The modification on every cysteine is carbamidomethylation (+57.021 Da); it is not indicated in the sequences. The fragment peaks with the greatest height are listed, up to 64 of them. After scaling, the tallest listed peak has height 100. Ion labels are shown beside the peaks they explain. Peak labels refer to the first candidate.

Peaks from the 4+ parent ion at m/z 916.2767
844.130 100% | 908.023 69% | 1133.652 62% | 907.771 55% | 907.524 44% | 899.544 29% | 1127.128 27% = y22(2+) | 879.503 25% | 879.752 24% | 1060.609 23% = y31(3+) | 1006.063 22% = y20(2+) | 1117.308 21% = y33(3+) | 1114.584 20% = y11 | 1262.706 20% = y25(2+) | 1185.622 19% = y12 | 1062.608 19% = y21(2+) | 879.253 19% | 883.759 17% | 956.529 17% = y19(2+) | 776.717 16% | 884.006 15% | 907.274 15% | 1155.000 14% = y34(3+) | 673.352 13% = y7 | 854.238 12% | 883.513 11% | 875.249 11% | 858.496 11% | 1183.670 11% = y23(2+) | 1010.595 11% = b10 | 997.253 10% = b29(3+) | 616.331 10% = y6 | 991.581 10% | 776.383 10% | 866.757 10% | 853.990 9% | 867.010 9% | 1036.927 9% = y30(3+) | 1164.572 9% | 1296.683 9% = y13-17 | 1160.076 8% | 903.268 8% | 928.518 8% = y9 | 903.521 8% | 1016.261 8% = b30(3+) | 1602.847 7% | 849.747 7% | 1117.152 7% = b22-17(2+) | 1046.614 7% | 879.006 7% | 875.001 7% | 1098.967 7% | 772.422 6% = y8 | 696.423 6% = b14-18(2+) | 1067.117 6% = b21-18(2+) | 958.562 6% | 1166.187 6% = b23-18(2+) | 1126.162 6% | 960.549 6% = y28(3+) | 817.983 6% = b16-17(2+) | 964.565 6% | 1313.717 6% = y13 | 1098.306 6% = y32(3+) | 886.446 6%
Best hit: QALGIATKINKGTIEIVSDVVVVKAGERVGPSQATL - very strong
Molecular formula: C161H281N45O51; Calculated monoisotopic mass: 3661.0778 Da; Explained intensity: 34%; Backbone bonds with an ion: 20 of 35; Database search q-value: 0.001; Precursor neutral mass: 3661.078 Da

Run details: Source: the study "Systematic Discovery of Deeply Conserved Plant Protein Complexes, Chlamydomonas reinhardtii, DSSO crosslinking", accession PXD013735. The sample is from Chlamydomonas reinhardtii. Sample details: run type: fraction series; strain: UTEX 90; material: whole-cell native extract; treatment: DSSO crosslinking (0.5 mM, 1 hour); extract: size exclusion chromatography fraction of native extract; fraction: SEC fraction 6. Digestion was done with chymotrypsin. Instrument and fragmentation method: Orbitrap Fusion Lumos, CID.